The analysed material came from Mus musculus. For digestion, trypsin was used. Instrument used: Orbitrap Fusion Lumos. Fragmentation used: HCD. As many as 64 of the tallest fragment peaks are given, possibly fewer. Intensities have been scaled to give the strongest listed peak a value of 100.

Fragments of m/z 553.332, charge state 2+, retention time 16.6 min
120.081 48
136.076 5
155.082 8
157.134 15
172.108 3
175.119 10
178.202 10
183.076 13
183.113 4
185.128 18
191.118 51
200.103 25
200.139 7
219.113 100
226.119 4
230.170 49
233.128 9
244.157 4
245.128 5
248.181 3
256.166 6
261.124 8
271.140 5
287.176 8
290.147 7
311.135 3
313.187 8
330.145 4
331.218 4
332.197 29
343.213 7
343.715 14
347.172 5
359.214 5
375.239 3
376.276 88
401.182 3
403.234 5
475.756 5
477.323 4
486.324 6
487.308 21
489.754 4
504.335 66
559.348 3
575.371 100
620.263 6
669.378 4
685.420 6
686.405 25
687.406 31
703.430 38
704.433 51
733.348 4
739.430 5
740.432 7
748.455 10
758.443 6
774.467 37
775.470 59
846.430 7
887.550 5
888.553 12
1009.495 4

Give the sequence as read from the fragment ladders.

From precursor m/z 553.332 and charge 2+, the neutral mass comes to 1104.649 Da.

y ions: C-terminus first, starting mass water plus a proton (19.018):
y1 376.276: +357.258 = K(+229.16)
y2 504.335: +128.059 = Q
y3 575.371: +71.036 = A
y4 703.430: +128.059 = Q
y5 774.467: +71.037 = A
y6 887.550: +113.083 = L/I
End of the y ladder to MH+: 218.11 = a gap, perhaps A + F

b series (read from the N-terminus; start 1.007, a proton):
b2 219.113: +218.106 = a gap, perhaps A + F
b3 332.197: +113.084 = L/I
b4 403.234: +71.037 = A

What the steps support is <gap 218.106>LAQAQK[TMT6plex]; they leave the rest open. Each L may be isoleucine.

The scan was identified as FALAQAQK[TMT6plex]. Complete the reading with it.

FA weighs 218.106, for the gap of 218.106.
Total: 1104.649 Da calculated, 1104.649 Da from the precursor.

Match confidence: 99%
Peak identities: 219.11 [b2]; 575.37 [y3]; 376.28 [y1]; 504.34 [y2]; 191.12 [a2]; 230.17 [intact tag]; 120.08 [imm(F)]; 703.43 [y4]; 774.47 [y5]; 332.20 [b3]; 200.10 [internal AQ]; 686.41 [y4-NH3]; 487.31 [y2-NH3]; 185.13 [internal AL]; 157.13 [internal AL-CO]; 313.19 [internal LAQ]; 256.17 [internal ALA]; 486.32 [y2-H2O]; 685.42 [y4-H2O]; 403.23 [b4]; 887.55 [y6]; 271.14 [internal AQA]; 375.24 [a4]; 172.11 [internal AQ-CO]